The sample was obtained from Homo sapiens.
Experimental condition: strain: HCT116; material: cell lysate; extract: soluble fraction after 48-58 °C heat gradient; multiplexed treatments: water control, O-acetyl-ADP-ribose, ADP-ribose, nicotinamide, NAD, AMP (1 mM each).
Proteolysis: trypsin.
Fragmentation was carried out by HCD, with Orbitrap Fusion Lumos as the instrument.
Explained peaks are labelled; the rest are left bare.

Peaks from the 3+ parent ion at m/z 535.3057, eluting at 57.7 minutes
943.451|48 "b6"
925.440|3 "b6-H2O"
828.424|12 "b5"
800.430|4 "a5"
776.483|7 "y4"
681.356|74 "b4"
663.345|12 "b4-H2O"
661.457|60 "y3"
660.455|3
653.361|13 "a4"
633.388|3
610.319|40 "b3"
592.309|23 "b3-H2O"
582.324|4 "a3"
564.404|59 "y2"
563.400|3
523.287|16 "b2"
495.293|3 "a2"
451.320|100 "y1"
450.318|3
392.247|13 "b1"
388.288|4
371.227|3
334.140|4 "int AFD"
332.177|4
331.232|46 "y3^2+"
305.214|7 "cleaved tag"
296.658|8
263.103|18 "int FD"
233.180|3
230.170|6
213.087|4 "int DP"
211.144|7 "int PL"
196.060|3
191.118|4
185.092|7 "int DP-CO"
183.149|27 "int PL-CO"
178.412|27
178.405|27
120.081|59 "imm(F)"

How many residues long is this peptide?
9 residues in total.

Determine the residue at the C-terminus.
Lysine (K).

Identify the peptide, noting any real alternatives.
(+304.21)-SMSAFDPLK(+304.21), high